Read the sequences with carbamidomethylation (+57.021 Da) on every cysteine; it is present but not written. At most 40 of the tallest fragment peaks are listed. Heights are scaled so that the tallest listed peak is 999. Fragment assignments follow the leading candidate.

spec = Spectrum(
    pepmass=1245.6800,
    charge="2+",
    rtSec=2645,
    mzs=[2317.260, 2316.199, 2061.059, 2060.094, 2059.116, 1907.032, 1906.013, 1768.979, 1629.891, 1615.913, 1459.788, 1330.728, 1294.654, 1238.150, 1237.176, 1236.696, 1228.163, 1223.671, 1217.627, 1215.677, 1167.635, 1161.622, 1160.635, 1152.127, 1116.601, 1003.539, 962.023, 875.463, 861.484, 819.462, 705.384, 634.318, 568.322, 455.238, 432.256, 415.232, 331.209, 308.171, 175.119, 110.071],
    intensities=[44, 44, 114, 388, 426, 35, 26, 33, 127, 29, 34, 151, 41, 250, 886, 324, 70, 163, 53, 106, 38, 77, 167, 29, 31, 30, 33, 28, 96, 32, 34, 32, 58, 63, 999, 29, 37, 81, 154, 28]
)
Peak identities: 175.119: y1 +R, 331.209: y3 +GV, 432.256: y4 +T, 634.318: y6 +SD, 875.463: y8 +IQ, 1116.601: y10 +LQ, 1217.627: y11 +T, 1330.728: y12 +L, 1459.788: y13 +E, 1629.891: y15 +GI, 962.023: y17²⁺ +HR, 308.171: b3 +VAH, 455.238: b4 +F, 568.322: b5 +I, 705.384: b6 +H, 861.484: b7 +R, 1160.635: b10 +GIE, 1615.913: b14, 2059.116: b18, 415.232: y4-NH3, 1768.979: y16-NH3, 1906.013: y17-NH3, 1152.127: y20-NH3²⁺, 1236.696: precursor-H2O²⁺, 1237.176: precursor-NH3²⁺, 110.071: immonium H, 1907.032: y17-NH3 13C
Suggested sequence: VAHFIHRGIELTLQIQSDTGVR (prob. 0.99)
Molecular formula: C110H180N34O32
Mass error: -1.9 ppm
Matched intensity: 74%
Bonds covered: 14 of 21
Source protein: Serine hydroxymethyltransferase, cytosolic (SHMT1, P34896)
Location: 421-442
Order taken from the database: V1-H3, G8-I9, L13-Q14, I15-Q16, S17-D18, G20-V21

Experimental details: The sample originates from Homo sapiens. The protein sample was treated with trypsin for digestion. The data were collected using HCD fragmentation.